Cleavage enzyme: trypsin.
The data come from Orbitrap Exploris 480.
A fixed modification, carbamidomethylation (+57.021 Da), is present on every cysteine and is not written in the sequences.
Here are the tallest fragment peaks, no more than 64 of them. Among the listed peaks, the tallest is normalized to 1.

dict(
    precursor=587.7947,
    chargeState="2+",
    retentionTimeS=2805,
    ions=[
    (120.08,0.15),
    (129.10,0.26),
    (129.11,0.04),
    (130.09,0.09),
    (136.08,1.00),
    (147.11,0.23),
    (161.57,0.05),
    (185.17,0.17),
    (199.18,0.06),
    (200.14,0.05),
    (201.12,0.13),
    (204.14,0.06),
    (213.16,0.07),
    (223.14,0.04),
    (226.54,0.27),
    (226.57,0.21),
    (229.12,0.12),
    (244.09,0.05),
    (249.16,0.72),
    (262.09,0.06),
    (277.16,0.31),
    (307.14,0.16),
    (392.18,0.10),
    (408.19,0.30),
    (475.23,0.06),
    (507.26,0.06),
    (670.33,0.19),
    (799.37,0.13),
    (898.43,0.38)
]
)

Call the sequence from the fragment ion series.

Precursor at m/z 587.7947 and 2+, hence neutral mass 1173.575 Da.

The y ladder begins at 19.018 (water plus a proton) and is read from the C-terminus:
y1 147.11: +128.09 = K
y2 307.14: +160.03 = C(+57.02)
y3 408.19: +101.05 = T
y4 507.26: +99.07 = V
y5 670.33: +163.07 = Y
y6 799.37: +129.04 = E
y7 898.43: +99.06 = V
Taking the last y ion from MH+ leaves 276.15 = tentatively L/I + Y, order unknown

The steps fix <gap 276.15>VEYVTCK, where a mass stands for residues that they leave open.

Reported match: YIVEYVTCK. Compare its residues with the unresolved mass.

276.15 Da is YI, whose residues add up to 276.147.
Total: 1173.574 Da calculated, 1173.575 Da from the precursor.

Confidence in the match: 0.99
Peaks accounted for:
- 136.08: imm(Y)
- 249.16: a2
- 898.43: y7
- 277.16: b2
- 408.19: y3
- 129.10: y1-H2O
- 147.11: y1
- 670.33: y5
- 185.17: internal-IV-CO
- 307.14: y2
- 201.12: internal-VT
- 799.37: y6
- 229.12: internal-VE
- 392.18: internal-VEY
- 130.09: y1-NH3
- 213.16: internal-IV
- 262.09: internal-TC
- 507.26: y4